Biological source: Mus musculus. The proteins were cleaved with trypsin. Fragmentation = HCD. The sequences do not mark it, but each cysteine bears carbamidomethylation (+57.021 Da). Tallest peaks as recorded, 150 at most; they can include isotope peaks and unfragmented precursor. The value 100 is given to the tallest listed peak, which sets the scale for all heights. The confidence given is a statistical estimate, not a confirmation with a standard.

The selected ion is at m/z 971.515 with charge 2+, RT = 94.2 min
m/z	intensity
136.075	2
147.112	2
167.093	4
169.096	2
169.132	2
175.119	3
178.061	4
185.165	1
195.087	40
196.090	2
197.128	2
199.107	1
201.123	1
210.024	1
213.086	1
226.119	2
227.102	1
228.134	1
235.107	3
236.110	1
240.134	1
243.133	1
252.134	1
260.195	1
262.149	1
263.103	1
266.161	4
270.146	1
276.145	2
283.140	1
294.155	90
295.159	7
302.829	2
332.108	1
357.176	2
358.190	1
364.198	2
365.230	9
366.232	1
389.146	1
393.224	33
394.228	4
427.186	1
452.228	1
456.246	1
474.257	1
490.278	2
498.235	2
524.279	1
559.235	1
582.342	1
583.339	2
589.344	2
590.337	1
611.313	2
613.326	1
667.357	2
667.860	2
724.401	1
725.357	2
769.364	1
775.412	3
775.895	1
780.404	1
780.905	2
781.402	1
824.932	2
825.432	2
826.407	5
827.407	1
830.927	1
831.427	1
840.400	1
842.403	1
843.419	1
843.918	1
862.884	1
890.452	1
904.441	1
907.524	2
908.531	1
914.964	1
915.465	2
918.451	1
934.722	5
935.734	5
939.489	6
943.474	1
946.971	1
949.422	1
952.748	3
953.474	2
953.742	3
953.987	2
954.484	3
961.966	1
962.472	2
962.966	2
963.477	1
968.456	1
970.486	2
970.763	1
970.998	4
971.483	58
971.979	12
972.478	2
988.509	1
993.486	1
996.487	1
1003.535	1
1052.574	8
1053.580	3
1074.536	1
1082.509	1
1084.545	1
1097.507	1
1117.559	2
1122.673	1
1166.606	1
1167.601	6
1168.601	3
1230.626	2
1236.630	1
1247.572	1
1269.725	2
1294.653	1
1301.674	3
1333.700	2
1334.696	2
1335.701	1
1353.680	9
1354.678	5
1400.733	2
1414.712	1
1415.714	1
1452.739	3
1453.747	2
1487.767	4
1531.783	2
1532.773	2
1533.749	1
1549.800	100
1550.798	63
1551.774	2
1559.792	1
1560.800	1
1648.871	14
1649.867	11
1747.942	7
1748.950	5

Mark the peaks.
175.119 y1 +R, 262.149 y2 +S, 524.279 y4 +YV, 725.357 y6 +SN, 826.407 y7 +T, 939.489 y8 +L, 1052.574 y9 +I, 1167.601 y10 +D, 1353.680 y11 +W, 1452.739 y12 +V, 1549.800 y13 +P, 1648.871 y14 +V, 824.932 y14++, 1747.942 y15 +V, 195.087 b2 +GH, 294.155 b3 +V, 393.224 b4 +V, 490.278 b5 +P, 589.344 b6 +V, 890.452 b8 +WD, 1003.535 b9 +I, 1531.783 y13-H2O, 1532.773 y13-NH3, 276.145 b3-H2O, 1400.733 b13-H2O, 167.093 a2, 266.161 a3, 365.230 a4, 169.132 int(VP-CO), 197.128 int(VP), 498.235 int(PVWD), 724.401 int(PVWDIL), 136.075 immonium Y, 196.090 b2 isotope, 295.159 b3 isotope, 366.232 a4 isotope, 394.228 b4 isotope, 825.432 y14++ isotope, 827.407 y7 isotope, 1053.580 y9 isotope, 1168.601 y10 isotope, 1354.678 y11 isotope, 1453.747 y12 isotope, 1550.798 y13 isotope, 1649.867 y14 isotope, 1748.950 y15 isotope

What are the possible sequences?
GHVVPVWDILTSNYVSR (prob. 0.99)
Probably mixed in: LENVSVALEFLDHESIK/2 at m/z 972.01, with 147.112 y1, 243.133 b2, 260.195 y2, 357.176 b3, 456.246 b4, 613.326 y5, 988.509 y8, 1117.559 y9, 1301.674 y11, 1487.767 y13